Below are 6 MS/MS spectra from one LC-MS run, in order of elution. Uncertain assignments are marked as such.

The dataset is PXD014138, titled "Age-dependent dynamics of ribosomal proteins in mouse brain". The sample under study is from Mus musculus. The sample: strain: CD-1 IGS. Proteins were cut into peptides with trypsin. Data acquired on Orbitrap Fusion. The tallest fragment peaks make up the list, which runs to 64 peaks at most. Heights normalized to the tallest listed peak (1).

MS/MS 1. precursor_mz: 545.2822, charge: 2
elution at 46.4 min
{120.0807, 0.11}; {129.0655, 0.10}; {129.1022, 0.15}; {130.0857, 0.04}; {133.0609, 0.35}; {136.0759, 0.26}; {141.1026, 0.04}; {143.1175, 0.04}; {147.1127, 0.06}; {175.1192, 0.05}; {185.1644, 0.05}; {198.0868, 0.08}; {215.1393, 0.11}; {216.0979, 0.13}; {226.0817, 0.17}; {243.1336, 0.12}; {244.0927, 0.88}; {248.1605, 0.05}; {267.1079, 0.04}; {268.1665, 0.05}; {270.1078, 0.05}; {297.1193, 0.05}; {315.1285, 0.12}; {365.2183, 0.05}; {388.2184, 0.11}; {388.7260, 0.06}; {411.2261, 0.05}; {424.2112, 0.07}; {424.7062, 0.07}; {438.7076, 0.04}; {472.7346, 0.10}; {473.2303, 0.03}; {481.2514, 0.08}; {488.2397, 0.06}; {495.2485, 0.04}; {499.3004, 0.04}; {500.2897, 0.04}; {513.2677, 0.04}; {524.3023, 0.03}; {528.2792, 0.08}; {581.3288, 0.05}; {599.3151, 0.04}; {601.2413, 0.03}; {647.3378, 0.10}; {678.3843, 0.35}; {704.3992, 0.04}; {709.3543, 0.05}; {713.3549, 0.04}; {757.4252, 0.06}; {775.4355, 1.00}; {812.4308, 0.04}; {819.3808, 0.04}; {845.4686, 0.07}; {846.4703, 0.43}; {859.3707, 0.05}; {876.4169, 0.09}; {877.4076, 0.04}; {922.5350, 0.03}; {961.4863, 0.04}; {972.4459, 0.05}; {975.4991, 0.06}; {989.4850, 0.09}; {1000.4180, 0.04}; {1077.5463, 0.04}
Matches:
#1 N[Deamidated]QAPPGLYTK [fairly confident, 85%]
#2 NQ[Deamidated]APPGLYTK [doubtful, 10%]
Intensity explained: 60% | Cleavages seen: 8 of 9 | Taxon: Mus musculus | Observed mass: 1088.550 Da
Assigned peaks for the leading candidate:
y1-H2O 129.1022
y1-NH3 130.0857
immonium Y 136.0759
y1 147.1127
a2 216.0979
b2-H2O 226.0817
b2 244.0927
y2 248.1605
int(PGL) 268.1665
b3-H2O 297.1193
b3 315.1285
int(PPGL) 365.2183
y7(2+) 388.2184
y3 411.2261
y4 524.3023
int(PPGLY) 528.2792
y5 581.3288
y6 678.3843
y7-H2O 757.4252
y7 775.4355
y8 846.4703

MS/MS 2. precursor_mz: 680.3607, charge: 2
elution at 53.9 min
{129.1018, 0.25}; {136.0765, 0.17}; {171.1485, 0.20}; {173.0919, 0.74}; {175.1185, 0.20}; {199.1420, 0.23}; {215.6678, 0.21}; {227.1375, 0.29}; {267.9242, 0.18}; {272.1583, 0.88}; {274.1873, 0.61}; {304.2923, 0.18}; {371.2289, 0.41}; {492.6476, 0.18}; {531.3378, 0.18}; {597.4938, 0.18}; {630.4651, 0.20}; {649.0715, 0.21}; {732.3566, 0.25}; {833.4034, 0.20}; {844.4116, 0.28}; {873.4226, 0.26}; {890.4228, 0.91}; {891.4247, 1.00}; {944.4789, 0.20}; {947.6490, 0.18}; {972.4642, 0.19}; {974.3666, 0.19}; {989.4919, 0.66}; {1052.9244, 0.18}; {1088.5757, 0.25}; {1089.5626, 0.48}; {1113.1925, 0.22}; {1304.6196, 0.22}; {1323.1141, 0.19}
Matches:
#1 TAVVVGTVT[Formyl]DDVR [leaning, 80%]
#2 TAVVVGT[Formyl]VTDDVR [doubtful, 5%]
Taxon: Mus musculus | Observed mass: 1358.707 Da
Assigned peaks for the leading candidate:
b2 173.0919
y1 175.1185
b3 272.1583
y2 274.1873
b4 371.2289
y6 732.3566
y7 833.4034
y8 890.4228
y8 isotope 891.4247
y9-NH3 972.4642
y9 989.4919
y10 1088.5757

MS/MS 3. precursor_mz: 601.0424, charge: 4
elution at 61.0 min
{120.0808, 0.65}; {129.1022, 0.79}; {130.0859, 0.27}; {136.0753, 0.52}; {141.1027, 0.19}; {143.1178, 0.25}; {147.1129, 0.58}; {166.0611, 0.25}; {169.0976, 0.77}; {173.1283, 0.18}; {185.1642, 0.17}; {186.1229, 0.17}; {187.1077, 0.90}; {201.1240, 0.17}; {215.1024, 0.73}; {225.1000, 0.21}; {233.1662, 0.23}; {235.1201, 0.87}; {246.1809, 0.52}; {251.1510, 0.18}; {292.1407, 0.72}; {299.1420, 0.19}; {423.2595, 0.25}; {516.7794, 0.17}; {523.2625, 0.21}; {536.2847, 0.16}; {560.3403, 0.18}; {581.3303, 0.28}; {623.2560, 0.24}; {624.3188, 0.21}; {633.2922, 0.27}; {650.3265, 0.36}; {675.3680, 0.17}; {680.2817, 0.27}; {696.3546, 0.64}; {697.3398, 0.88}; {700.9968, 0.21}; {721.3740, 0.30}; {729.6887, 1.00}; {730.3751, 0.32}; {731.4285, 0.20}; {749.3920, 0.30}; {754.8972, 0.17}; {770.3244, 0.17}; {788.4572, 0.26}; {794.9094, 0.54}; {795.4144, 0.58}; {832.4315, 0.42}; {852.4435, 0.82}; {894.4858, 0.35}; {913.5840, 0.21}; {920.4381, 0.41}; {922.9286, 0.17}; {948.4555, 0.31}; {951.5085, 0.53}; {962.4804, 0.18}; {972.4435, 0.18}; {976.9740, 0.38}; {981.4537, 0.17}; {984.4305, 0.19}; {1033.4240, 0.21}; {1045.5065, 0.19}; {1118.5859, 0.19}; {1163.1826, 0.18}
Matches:
#1 VDPHLC[Carbamidomethyl]DFLESHYLDK[Carbamidomethyl]EVK [tentative, 55%]
#2 VDPHLC[Carbamidomethyl]DFLESHYLDKE[Carbamidomethyl]VK [doubtful, 20%]
Observed mass: 2400.140 Da
Assigned peaks for the leading candidate:
immonium F 120.0808
y1-H2O 129.1022
y1-NH3 130.0859
immonium Y 136.0753
y1 147.1129
a2 187.1077
b2 215.1024
y2 246.1809
y8-NH3(2+) 536.2847
y4 560.3403
y5 675.3680
y16(3+) 697.3398
y17(3+) 729.6887
int(PHLC[Carbamidomethyl]DF) 770.3244
y6 788.4572
y14(2+) 920.4381
y7 951.5085
y15(2+) 976.9740
b8 984.4305
y16(2+) 1045.5065

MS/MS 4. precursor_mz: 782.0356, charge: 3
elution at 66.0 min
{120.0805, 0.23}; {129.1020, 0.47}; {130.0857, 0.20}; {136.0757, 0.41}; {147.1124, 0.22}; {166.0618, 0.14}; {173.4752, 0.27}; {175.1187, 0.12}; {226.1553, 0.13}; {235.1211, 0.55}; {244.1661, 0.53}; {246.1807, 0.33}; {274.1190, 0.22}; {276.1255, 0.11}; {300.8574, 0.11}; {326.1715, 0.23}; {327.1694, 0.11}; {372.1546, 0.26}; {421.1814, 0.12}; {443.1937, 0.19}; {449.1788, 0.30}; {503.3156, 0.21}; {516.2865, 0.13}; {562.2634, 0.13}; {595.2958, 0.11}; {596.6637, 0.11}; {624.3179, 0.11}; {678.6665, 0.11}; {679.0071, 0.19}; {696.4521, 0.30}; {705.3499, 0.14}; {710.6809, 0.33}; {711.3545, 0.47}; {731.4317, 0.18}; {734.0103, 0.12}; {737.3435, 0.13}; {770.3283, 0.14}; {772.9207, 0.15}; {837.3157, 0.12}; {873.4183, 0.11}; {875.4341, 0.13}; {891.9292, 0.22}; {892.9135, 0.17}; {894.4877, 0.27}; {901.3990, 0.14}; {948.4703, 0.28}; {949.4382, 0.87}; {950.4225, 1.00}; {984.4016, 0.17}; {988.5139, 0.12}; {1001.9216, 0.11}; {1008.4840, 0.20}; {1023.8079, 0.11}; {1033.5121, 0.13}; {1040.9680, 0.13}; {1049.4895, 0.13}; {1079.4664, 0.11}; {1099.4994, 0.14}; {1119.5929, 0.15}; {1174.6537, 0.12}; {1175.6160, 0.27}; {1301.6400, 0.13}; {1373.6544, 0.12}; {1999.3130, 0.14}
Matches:
#1 [Formyl]-ADPHLC[Carbamidomethyl]DFLESHYLDKEVK [leaning, 70%]
Observed mass: 2343.085 Da
Assigned peaks:
immonium F 120.0805
y1-H2O 129.1020
y1-NH3 130.0857
immonium Y 136.0757
y1 147.1124
y2 246.1807
a4 421.1814
b4 449.1788
y4 503.3156
y8(2+) 516.2865
b5 562.2634
y10(2+) 624.3179
y17(3+) 710.6809
y6 731.4317
int(PHLC[Carbamidomethyl]DF) 770.3283
b7 837.3157
y14(2+) 891.9292
y7 894.4877
y15(2+) 948.4703
b8 984.4016
y16-NH3(2+) 1008.4840
b17-H2O(2+) 1040.9680
b9-H2O 1079.4664
b18(2+) 1099.4994

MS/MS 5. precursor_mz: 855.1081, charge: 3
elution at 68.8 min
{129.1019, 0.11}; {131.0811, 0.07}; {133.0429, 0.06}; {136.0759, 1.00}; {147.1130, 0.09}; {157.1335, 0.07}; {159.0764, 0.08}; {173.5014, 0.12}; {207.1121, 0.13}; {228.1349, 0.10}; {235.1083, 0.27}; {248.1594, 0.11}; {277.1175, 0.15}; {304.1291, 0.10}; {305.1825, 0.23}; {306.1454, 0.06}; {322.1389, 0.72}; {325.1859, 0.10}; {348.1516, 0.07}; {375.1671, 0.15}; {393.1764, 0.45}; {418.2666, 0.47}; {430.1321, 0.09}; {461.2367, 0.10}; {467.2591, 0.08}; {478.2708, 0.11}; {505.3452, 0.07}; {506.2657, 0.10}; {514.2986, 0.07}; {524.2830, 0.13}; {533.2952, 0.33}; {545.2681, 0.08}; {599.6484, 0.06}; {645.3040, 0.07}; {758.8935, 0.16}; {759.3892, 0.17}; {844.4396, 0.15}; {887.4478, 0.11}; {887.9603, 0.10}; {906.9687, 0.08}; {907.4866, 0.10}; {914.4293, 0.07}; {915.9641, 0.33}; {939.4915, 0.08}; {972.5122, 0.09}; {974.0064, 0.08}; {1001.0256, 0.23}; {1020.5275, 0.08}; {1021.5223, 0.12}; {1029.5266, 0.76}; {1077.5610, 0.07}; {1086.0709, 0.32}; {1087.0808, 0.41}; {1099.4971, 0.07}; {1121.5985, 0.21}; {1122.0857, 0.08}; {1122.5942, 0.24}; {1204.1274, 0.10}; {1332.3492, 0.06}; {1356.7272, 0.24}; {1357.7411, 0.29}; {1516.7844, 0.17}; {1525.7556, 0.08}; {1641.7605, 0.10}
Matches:
#1 SAYALGGLGSGIC[Carbamidomethyl]PNKET[Formyl]LIDLGTK [fairly confident, 90%]
Intensity explained: 72% | Cleavages seen: 15 of 24 | Taxon: Mus musculus | Observed mass: 2562.302 Da
Assigned peaks:
y1-H2O 129.1019
a2 131.0811
immonium C(cam) 133.0429
immonium Y 136.0759
y1 147.1130
b2 159.0764
int(AY-CO) 207.1121
int(LGG) 228.1349
int(AY) 235.1083
y2 248.1594
b3-H2O 304.1291
y3 305.1825
int(AYA) 306.1454
b3 322.1389
b4-H2O 375.1671
b4 393.1764
y4 418.2666
b5 506.2657
y5 533.2952
b6-H2O 545.2681
y13(2+) 758.8935
y13(2+) isotope 759.3892
y16(2+) 887.4478
y17-H2O(2+) 906.9687
y17(2+) 915.9641
y18(2+) 972.5122
y19(2+) 1001.0256
y20-H2O(2+) 1020.5275
y20(2+) 1029.5266
y21-NH3(2+) 1077.5610
y21(2+) 1086.0709
y22(2+) 1121.5985
y12 1356.7272
y12 isotope 1357.7411
y13 1516.7844

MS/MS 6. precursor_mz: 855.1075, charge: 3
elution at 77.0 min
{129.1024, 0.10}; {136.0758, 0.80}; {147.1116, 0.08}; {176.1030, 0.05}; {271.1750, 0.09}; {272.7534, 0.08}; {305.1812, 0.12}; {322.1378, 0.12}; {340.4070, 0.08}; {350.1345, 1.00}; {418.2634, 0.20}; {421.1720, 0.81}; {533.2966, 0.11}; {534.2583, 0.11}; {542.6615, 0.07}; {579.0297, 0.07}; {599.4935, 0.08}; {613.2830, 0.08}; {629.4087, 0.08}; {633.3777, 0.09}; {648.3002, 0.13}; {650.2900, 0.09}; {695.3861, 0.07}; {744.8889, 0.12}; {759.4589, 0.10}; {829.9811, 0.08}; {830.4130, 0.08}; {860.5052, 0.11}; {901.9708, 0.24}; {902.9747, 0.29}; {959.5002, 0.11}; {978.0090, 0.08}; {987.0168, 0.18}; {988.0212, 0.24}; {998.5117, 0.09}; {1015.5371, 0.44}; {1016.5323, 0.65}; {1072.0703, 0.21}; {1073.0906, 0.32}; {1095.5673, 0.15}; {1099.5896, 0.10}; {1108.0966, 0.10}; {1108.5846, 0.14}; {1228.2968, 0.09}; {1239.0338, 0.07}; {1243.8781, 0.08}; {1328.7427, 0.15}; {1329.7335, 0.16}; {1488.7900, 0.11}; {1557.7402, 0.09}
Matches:
#1 [Formyl]-SAYALGGLGSGIC[Carbamidomethyl]PNKETLIDLGTK [fairly confident, 90%]
Intensity explained: 60% | Cleavages seen: 14 of 24 | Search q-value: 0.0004 | Taxon: Mus musculus | Observed mass: 2562.301 Da
Assigned peaks:
y1-H2O 129.1024
immonium Y 136.0758
y1 147.1116
y3 305.1812
a3 322.1378
b3 350.1345
y4 418.2634
b4 421.1720
y5 533.2966
b5 534.2583
b7 648.3002
y13(2+) 744.8889
y7 759.4589
y8 860.5052
y17(2+) 901.9708
y19-H2O(2+) 978.0090
y19(2+) 987.0168
y20(2+) 1015.5371
y21(2+) 1072.0703
y12 1328.7427
y13 1488.7900
b16-NH3 1557.7402